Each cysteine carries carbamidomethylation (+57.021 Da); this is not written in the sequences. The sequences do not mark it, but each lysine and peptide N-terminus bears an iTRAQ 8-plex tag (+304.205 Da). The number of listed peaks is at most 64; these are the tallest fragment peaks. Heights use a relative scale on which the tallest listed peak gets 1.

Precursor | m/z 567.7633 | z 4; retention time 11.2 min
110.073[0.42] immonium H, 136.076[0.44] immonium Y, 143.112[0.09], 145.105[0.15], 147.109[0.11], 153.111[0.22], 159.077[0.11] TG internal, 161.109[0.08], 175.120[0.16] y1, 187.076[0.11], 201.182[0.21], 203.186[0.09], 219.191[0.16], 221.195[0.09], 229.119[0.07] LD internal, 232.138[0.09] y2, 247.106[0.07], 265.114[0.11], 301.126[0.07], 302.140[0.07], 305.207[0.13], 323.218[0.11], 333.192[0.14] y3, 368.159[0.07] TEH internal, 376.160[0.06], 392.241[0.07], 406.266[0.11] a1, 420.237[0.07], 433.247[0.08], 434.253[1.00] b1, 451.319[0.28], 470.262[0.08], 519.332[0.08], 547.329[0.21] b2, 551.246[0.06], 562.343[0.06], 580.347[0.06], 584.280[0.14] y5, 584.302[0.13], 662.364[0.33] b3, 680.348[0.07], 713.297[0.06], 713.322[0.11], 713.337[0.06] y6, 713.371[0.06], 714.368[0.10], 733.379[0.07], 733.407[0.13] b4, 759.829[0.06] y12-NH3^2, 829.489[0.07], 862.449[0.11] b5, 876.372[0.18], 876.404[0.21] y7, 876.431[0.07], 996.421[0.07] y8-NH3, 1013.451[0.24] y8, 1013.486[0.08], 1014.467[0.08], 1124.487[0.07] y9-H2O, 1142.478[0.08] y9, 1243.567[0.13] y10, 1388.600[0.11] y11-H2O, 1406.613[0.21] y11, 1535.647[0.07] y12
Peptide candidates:
#1 ELDAEYTEHYENHTGR (0.99)
Calculated monoisotopic mass: 2267.0398 Da
Precursor error: -6.9 ppm
Matched intensity: 55%
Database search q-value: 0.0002

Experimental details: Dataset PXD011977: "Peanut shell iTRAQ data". The sample analysed here came from Arachis hypogaea. Sample conditions: run type: fraction series; material: shell; extract: high-pH reversed-phase peptide fraction; itraq channels: mixed treatment conditions. Enzyme: trypsin. MS instrument: TripleTOF 5600.